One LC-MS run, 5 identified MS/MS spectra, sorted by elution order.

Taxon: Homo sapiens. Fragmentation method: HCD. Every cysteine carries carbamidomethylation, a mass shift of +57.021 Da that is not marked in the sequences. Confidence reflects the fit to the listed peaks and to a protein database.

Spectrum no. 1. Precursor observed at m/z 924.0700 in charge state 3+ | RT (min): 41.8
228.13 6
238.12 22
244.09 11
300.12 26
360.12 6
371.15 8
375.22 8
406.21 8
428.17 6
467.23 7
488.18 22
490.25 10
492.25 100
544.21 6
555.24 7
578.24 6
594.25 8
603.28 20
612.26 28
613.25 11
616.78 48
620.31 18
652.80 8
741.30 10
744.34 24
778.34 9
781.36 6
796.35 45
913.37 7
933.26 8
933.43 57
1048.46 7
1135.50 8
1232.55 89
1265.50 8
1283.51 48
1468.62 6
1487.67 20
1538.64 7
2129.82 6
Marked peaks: y5 492.25, y6 +Q 620.31, y9 +PTD 933.43, y9++ 467.23, y10 +D 1048.46, y11 +S 1135.50, y12 +P 1232.55, y12++ 616.78, y15 +PSA 1487.67, y15++ 744.34, b4 371.15, b5 +G 428.17, b7 +PS 612.26, b9 +PS 796.35, b13 1283.51, b16 +PSA 1538.64, y6-NH3 603.28, b7-H2O 594.25, b9-H2O 778.34, b13-H2O 1265.50, internal DQ 244.09, internal PSD 300.12, internal PM[+15.9949]D 360.12, internal PM[+15.9949]DQ 488.18, internal PSPM[+15.9949]D 544.21, internal PSAPSD 555.24
Proposed sequence: SPGEGPSPSPM[+15.9949]DQPSAPSDPTDQPPAAH (0.90)
Monoisotopic mass: 2769.1824 Da; Error: +2.1 ppm; Precursor neutral mass: 2769.188 Da; Residues whose order the peaks leave open: S1-E4, P6-S7, P8-S9, P10-Q13, P14-A16, P20-D22, P24-H28

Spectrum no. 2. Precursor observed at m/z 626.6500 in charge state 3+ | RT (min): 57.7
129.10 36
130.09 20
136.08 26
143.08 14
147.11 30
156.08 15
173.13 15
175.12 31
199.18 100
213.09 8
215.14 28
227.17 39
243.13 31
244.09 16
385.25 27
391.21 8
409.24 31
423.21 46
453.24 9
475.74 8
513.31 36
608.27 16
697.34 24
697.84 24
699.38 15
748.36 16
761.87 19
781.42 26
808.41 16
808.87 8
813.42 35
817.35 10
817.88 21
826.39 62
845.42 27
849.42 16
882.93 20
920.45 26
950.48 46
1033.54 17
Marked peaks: y1 +R 175.12, y3 +PL 385.25, y4 +Q 513.31, y6 +AD 699.38, y7 +N 813.42, y8 +H 950.48, y8++ 475.74, y12++ 697.34, y13++ +E 761.87, y14++ +E 826.39, y15++ +L 882.93, b2 +IL 227.17, a2 199.18, internal LE-CO 215.14, internal LE 243.13, internal EN 244.09, y12++ isotope 697.84
Proposed sequence: ILEESENLHNADQPLR (0.99)
Monoisotopic mass: 1876.9279 Da; Error: +0.1 ppm; Precursor neutral mass: 1876.928 Da; Residues whose order the peaks leave open: S5-L8, A11-D12, P14-L15

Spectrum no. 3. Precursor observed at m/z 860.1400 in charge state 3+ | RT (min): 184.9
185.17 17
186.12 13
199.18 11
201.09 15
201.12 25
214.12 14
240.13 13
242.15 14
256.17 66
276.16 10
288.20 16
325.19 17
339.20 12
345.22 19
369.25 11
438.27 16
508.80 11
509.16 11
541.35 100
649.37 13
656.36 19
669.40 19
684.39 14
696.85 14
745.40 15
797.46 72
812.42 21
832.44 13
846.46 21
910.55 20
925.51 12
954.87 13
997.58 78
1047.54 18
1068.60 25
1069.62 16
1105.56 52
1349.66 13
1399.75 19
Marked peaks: y2 +IR 288.20, y3 +G 345.22, y5 +PV 541.35, y6 +Q 669.40, y7 +Q 797.46, y8 +L 910.55, y9 +S 997.58, y10 +A 1068.60, y22++ 1105.56, b3 +AAL 256.17, b4 +L 369.25, b7 +SLD 684.39, b5-H2O 438.27, internal LS 201.12, internal PAA 240.13, internal LQ 242.15, internal QPV 325.19, internal PAAV 339.20
Proposed sequence: AALLSLDPAAVSAGCLASLQQPVGIR (0.90)
Monoisotopic mass: 2577.3949 Da; Error: +1.3 ppm; Precursor neutral mass: 2577.398 Da; Residues whose order the peaks leave open: A1-L3, S5-D7, P8-L16, P22-V23, I25-R26

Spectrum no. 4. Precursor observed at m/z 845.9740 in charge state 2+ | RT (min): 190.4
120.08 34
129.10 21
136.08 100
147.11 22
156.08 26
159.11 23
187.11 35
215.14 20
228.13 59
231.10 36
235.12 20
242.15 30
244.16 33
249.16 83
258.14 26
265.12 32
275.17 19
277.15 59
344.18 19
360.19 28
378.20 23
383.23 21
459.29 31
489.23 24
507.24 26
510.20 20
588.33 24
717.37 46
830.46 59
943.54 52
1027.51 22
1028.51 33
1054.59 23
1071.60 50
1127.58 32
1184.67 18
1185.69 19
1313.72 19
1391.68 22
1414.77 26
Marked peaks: y1 +K 147.11, y2 +Q 275.17, y4 +AL 459.29, y5 +E 588.33, y6 +E 717.37, y7 +I 830.46, y8 +L 943.54, y9 +Q 1071.60, y10 +L 1184.67, y11 +E 1313.72, y12 +T 1414.77, b2 +IY 277.15, b3 +T 378.20, b4 +E 507.24, y1-H2O 129.10, y2-NH3 258.14, y9-NH3 1054.59, b3-H2O 360.19, b4-H2O 489.23, a2 249.16, internal TE 231.10, internal LQ 242.15, internal YT 265.12, internal TEL 344.18, Imm-Y 136.08, y10 isotope 1185.69
Proposed sequence: IYTELQLIEEALQK (0.90)
Monoisotopic mass: 1689.9189 Da; Error: +8.6 ppm; Precursor neutral mass: 1689.933 Da; Residues whose order the peaks leave open: I1-Y2, A11-L12

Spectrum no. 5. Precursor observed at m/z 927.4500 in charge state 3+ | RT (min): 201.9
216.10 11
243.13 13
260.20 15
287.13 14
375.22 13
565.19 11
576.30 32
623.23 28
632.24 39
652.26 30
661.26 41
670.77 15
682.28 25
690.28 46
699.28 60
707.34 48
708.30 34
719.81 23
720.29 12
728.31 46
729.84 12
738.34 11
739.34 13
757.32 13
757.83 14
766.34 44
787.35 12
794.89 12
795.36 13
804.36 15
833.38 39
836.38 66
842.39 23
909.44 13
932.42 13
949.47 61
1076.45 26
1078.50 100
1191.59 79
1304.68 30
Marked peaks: y2 +LK 260.20, y3 +D 375.22, y5 +NS 576.30, y6 +M 707.34, y7 +E 836.38, y8 +L 949.47, y9 +E 1078.50, y10 +L 1191.59, y11 +L 1304.68, b10 1076.45, b14++ 738.34, internal SQ 216.10, internal LE 243.13, internal SQA 287.13
Proposed sequence: GEKPDEFESGISQALLELEMNSDLK as its M+1 isotope (0.90)
Monoisotopic mass: 2778.3270 Da; Precursor neutral mass: 2779.328 Da (M+1 peak); Residues whose order the peaks leave open: G1-G10, I11-A14, N21-S22, L24-K25